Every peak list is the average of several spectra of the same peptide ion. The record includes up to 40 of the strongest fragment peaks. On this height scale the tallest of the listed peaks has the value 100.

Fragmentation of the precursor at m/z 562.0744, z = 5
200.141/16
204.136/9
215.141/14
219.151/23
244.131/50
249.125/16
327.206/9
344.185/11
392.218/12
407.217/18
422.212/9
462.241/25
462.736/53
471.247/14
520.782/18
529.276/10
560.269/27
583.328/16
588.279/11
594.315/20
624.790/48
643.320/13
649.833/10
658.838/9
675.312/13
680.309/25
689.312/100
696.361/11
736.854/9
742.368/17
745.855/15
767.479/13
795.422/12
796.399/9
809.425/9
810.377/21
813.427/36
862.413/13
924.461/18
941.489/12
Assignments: 204.136 (y2 +GK), 392.218 (y4 +ST), 529.276 (y5 +H), 643.320 (y6 +N), 813.427 (y8 +GL), 407.217 (y8^2), 941.489 (y9 +Q), 471.247 (y9^2), 520.782 (y10^2 +V), 594.315 (y11^2 +F), 658.838 (y12^2 +E), 742.368 (b6), 422.212 (b7^2 +T), 560.269 (b9^2 +FE), 624.790 (b10^2 +E), 689.312 (b11^2 +E), 745.855 (b12^2 +I), 810.377 (b13^2 +E), 795.422 (y8-18), 796.399 (y8-17), 924.461 (y9-17), 462.241 (y9-18^2), 462.736 (y9-17^2), 649.833 (y12-18^2), 588.279 (b5-17), 680.309 (b11-18^2), 736.854 (b12-18^2), 249.125 (int(TF))
Peptide call: SDFRVHTFEEEIEFVQGLNHSTGK, 99%
Monoisotopic mass: 2805.3358 Da | From protein: Glycerophosphodiester phosphodiesterase, periplasmic (glpQ, P09394) | Order not shown by the fragments: S1-H6, F8-E9, G17-L18, S21-T22, G23-K24

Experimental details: The sample is from Escherichia coli. For these spectra the fragmentation method was HCD.